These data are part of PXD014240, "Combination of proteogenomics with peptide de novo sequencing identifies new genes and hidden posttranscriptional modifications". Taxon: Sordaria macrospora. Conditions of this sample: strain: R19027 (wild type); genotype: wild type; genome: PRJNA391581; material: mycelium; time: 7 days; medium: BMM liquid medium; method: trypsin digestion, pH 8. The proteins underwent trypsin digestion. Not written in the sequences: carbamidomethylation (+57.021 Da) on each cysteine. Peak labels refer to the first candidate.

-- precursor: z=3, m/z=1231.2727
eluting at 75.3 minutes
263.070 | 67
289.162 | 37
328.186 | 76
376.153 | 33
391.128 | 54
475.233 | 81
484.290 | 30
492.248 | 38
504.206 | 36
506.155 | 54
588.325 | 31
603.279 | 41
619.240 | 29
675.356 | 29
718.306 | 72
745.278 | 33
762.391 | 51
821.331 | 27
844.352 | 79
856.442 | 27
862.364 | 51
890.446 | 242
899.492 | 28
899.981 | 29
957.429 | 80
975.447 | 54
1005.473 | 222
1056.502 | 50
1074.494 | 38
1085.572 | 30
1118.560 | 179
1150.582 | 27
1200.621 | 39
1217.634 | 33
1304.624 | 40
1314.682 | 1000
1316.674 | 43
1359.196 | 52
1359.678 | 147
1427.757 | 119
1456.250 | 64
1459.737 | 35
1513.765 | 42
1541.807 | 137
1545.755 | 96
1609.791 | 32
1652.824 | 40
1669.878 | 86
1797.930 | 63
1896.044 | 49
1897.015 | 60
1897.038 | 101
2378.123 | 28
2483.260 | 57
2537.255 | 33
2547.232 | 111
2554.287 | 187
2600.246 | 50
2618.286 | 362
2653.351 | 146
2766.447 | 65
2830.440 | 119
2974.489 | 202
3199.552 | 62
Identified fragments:
263.070	int(DM(ox))
289.162	y2
328.186	b3
376.153	int(LDM(ox))
391.128	int(DM(ox)Q)
484.290	int(KQNL)
506.155	int(DM(ox)QD)
588.325	y4
603.279	b5
675.356	y5
718.306	b6
762.391	y6
844.352	b8-H2O
862.364	b8
890.446	y7
899.492	y15++
957.429	b9-H2O
975.447	b9
1005.473	y8
1056.502	b10-H2O
1085.572	y19++
1118.560	y9
1200.621	y21++
1217.634	y10
1314.682	y11
1359.196	y24++
1427.757	y12
1541.807	y13
1652.824	y14-NH3
1669.878	y14
1897.038	y16
2378.123	b22
2483.260	y22-CH4SO
2547.232	y22
2554.287	y23-CH4SO
2600.246	y23-H2O
2618.286	y23
2653.351	y24-CH4SO
2766.447	y25-CH4SO
2830.440	y25
2974.489	y27
3199.552	b30-H2O
ID: VLDM(ox)QDGSIVAM(ox)TETGDVKQNLPVIDQSSLWNR (0.99)
Error: +2.5 ppm; Cleavages seen: 23 of 32; Protein: Translation elongation factor IF5A C-terminal domain-containing protein (SMACR_01601, A0A8S8ZZ67); Position in protein: 108-140; Taxon: Sordaria macrospora; Precursor neutral mass: 3690.796 Da